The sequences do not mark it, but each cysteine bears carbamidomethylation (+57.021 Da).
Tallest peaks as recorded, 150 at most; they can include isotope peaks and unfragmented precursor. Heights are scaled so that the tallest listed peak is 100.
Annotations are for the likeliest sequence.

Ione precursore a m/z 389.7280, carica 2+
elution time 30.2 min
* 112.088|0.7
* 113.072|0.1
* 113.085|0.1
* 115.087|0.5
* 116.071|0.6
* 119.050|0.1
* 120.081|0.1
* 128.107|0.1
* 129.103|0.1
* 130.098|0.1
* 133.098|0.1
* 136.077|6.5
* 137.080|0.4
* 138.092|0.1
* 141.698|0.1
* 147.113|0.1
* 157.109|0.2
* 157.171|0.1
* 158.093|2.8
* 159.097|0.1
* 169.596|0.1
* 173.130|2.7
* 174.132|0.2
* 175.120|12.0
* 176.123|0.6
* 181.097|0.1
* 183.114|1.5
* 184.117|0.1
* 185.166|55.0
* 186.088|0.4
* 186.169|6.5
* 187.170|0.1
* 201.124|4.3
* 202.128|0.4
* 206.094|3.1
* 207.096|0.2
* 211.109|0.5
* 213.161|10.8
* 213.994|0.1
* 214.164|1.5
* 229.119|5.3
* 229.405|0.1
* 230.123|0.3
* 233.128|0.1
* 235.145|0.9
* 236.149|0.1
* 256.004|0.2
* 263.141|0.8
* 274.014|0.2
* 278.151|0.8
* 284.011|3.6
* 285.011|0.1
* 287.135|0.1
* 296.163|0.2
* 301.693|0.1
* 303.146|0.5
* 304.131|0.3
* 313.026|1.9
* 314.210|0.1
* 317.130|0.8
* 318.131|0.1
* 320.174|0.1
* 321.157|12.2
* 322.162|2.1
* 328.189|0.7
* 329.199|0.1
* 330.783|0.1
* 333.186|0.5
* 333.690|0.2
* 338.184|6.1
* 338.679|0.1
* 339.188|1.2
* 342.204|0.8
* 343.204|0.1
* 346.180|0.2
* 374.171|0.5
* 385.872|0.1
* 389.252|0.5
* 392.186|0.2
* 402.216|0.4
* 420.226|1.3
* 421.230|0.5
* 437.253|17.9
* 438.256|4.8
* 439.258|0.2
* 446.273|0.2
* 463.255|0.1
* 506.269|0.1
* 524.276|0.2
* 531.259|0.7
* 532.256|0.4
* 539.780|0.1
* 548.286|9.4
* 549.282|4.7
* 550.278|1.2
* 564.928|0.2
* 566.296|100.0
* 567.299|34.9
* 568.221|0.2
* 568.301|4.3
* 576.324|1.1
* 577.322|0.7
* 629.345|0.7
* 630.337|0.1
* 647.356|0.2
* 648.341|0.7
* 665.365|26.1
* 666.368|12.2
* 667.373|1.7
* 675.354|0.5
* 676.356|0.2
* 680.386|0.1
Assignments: 566.30 y4+; 185.17 a2+; 567.30 y4+ isotope; 665.37 y5+; 437.25 y3+; 666.37 y5+ isotope; 321.16 y2-NH3+; 175.12 y1+; 213.16 b2+; 548.29 y4-H2O+; 136.08 Y immonium; 186.17 a2+ isotope; 338.18 y2+; 229.12 VE internal; 438.26 y3+ isotope; 201.12 VE-CO internal; 568.30 y4+ 2nd isotope; 158.09 y1-NH3+; 322.16 y2-NH3+ isotope; 667.37 y5+ 2nd isotope; 214.16 b2+ isotope; 420.23 y3-NH3+; 339.19 y2+ isotope; 235.15 VY-CO internal; 342.20 b3+; 263.14 VY internal; 648.34 y5-NH3+; 328.19 VEV internal; 112.09 R-NH3 immonium; 176.12 y1+ isotope; 421.23 y3-NH3+ isotope; 333.19 y5++; 211.11 VE-H2O internal; 374.17 EVY-H2O internal; 137.08 Y immonium isotope; 202.13 VE-CO internal isotope; 230.12 VE internal isotope; 157.11 y1-H2O+; 439.26 y3+ 2nd isotope; 647.36 y5-H2O+; 392.19 EVY internal; 333.69 y5++ isotope; 343.20 b3+ isotope; 320.17 y2-H2O+; 187.17 a2+ 2nd isotope; 159.10 y1-NH3+ isotope; 314.21 a3+; 236.15 VY-CO internal isotope
Interpretation: LVEVYR - 0.99
Modifications: none; Error: +3.8 ppm; Intensity explained: 91%; Bonds covered: 5 of 5; Order taken from the database: none

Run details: Taxonomy: Homo sapiens. Digestion: trypsin. Precursor fragmentation: HCD.